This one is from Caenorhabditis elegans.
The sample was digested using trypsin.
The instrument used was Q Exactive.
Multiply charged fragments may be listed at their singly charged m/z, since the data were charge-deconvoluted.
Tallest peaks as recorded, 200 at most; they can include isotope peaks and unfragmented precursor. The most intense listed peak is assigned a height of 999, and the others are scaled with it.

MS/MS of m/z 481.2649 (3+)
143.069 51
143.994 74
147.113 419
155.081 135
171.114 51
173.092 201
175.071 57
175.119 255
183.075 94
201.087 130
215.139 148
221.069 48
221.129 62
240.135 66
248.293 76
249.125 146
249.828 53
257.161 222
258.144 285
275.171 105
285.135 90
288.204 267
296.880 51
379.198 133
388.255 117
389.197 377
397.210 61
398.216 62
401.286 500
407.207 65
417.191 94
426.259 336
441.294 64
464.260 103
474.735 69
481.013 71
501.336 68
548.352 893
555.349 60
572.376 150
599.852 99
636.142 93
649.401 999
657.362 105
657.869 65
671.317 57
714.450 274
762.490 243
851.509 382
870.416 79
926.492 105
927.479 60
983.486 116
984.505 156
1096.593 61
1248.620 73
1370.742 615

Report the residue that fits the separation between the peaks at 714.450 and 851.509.
Observed difference: 137.059. Matching residue: histidine (H). Residue mass: 137.059.

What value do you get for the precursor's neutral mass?
Applying (m/z − 1.00728) × 3 yields 1440.773 Da.

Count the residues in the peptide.
A total of 14 residues.

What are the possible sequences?
* AGN[Deamidated]SLFHAAALLQK | high, 98%

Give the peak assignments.
1370.74 is y13, 147.11 is y1, 851.51 is y8, 426.26 is y8^2, 258.14 is y2-NH3, 714.45 is y7, 257.16 is y2-H2O, 572.38 is y5, 388.26 is y3, 657.36 is y12^2, 275.17 is y2, 599.85 is y11^2, 870.42 is b9, 501.34 is y4, 657.87 is y12^2 M+1, 398.22 is int(LFH), 555.35 is y5-NH3

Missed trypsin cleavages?
No missed sites.